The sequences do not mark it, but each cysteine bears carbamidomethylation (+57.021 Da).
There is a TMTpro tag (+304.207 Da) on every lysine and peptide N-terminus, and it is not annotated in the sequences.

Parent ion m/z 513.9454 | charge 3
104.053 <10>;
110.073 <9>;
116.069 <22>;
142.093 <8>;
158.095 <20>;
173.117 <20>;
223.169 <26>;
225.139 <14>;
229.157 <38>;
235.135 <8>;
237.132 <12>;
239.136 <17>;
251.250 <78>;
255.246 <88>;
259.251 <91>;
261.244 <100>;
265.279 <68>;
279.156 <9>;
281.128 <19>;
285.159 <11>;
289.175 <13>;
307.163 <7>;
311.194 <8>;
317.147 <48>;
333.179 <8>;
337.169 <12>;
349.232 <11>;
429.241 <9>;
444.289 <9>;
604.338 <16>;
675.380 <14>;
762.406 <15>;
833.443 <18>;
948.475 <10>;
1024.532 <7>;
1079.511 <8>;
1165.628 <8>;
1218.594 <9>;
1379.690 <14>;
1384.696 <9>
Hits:
1. RMDASASAATVR (confidence 90%)
Explained intensity: 11%
Cleavages seen: 6 of 11
Neutral mass: 1538.814 Da
Peak annotations:
104.053	immonium M
429.241	y4-NH3
604.338	y6
675.380	y7
762.406	y8
833.443	y9
948.475	y10
1079.511	y11

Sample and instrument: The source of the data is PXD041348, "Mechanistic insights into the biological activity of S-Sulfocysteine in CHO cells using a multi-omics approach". The sample material stems from Cricetulus griseus. The sample: run type: fraction series; strain: CHO-K1 GS; material: cells; extract: tryptic peptides, high pH reversed-phase fraction; fraction: fraction 3. The proteins had been digested by trypsin. What were the spectra measured on? timsTOF Pro.